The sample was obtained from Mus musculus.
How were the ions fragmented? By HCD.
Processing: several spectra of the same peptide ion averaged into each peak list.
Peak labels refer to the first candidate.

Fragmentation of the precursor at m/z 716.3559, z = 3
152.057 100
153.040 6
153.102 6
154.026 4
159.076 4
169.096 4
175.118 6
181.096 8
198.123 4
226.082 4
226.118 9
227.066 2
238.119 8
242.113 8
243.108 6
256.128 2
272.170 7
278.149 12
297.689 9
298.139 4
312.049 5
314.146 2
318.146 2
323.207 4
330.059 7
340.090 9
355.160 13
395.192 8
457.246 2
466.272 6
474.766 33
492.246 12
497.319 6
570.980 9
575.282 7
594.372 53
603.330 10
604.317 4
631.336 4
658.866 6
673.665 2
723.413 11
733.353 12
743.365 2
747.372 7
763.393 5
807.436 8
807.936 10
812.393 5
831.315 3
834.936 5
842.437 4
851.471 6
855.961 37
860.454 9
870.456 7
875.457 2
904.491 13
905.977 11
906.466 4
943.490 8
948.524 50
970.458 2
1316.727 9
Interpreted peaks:
ion	m/z
y5	594.372
y8	948.524
y16++	855.961
y8++	474.766
y17++	904.491
int. PQE	355.160
b8-H3PO4	733.353
int. PPPAE	492.246
y6	723.413
y15++ 13C	807.936
y17+++	603.330
y12	1316.727
y5++	297.689
int. PQ	226.118
b3	340.090
int. PPAE	395.192
y15++	807.436
b3-H3PO4	242.113
int. PAS-H2O	238.119
y2	272.170
y4	497.319
y7	851.471
y12++	658.866
int. PASLP	466.272
y1	175.118
int. PAE	298.139
b2	159.076
int. PPK	323.207
int. PQ-CO	198.123
int. PA	169.096
int. PAS	256.128
Rank 1: SAT[+79.9663]PPPAEPASLPQEPPKPR (confidence 70%) / S[+79.9663]ATPPPAEPASLPQEPPKPR (confidence 25%)
The fragments leave the site open.